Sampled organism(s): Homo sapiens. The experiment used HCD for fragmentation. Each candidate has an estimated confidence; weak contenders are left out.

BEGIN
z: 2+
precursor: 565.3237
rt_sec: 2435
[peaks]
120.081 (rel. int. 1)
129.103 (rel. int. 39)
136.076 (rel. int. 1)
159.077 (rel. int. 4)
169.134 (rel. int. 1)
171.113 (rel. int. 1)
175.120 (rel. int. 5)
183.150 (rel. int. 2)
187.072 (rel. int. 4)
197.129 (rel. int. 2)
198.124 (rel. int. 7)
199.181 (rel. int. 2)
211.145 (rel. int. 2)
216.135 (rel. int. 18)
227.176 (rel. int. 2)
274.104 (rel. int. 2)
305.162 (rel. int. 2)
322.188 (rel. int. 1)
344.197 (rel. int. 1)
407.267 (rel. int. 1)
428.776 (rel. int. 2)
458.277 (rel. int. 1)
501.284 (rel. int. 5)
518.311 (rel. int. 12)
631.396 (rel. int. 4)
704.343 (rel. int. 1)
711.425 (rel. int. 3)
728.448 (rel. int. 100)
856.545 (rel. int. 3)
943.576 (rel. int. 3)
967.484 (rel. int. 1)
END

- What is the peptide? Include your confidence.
  DASKPLPVFR (0.99)

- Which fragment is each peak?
  120.08 imm F | 159.08 a2 | 169.13 PV-CO internal | 175.12 y1 | 183.15 PL-CO internal | 187.07 b2 | 197.13 PV internal | 198.12 SK-H2O internal | 211.15 PL internal | 216.14 SK internal | 274.10 b3 | 305.16 y2-NH3 | 322.19 y2 | 344.20 PVF internal | 407.27 PLPV internal | 428.78 y7^2 | 501.28 y4-NH3 | 518.31 y4 | 631.40 y5 | 711.43 y6-NH3 | 728.45 y6 | 856.55 y7 | 943.58 y8

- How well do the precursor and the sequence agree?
  theoretical_mz=565.3218; error=+3.3 ppm.

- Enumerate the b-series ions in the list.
  b2 and b3.

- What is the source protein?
  Enhancer of polycomb homolog 1 (EPC1, Q9H2F5), residues 12 to 21.